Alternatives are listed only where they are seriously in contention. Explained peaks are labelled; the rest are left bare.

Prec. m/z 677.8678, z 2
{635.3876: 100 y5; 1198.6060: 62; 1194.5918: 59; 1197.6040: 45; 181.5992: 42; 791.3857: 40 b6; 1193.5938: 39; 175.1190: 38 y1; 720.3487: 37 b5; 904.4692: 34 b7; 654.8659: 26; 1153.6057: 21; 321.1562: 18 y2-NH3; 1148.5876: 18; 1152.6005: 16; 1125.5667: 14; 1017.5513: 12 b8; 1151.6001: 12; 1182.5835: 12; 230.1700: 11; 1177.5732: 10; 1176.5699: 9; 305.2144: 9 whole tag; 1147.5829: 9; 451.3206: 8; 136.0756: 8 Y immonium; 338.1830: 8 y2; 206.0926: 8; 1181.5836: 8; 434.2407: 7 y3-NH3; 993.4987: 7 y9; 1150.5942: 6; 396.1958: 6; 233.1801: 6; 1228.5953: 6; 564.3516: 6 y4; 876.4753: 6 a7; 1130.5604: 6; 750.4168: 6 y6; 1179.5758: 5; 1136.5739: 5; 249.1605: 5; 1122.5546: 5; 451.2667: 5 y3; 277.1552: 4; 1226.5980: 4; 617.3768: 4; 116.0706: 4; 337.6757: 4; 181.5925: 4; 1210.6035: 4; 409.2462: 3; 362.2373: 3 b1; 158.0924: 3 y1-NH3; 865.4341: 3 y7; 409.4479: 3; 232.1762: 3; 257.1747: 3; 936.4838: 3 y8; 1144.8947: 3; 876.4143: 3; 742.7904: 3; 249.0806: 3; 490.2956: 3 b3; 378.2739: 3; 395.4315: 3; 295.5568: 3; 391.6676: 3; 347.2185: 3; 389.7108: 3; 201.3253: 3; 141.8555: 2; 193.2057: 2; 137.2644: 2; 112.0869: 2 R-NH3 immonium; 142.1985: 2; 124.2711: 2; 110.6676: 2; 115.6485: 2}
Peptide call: (tmtpro)-GGAS(fo)DALLYR [90%]
Error: -0.2 ppm; Cleavages seen: 9 of 9; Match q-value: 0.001; Source protein: Cytochrome c oxidase subunit 7A2, mitochondrial (Cox7a2, P48771); Taxon: Mus musculus; Neutral mass: 1353.721 Da

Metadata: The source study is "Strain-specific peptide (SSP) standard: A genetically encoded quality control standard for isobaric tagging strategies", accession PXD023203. Derived from Mus musculus. Digestion: trypsin. Tandem mass spectra were obtained on Orbitrap Eclipse by means of HCD fragmentation.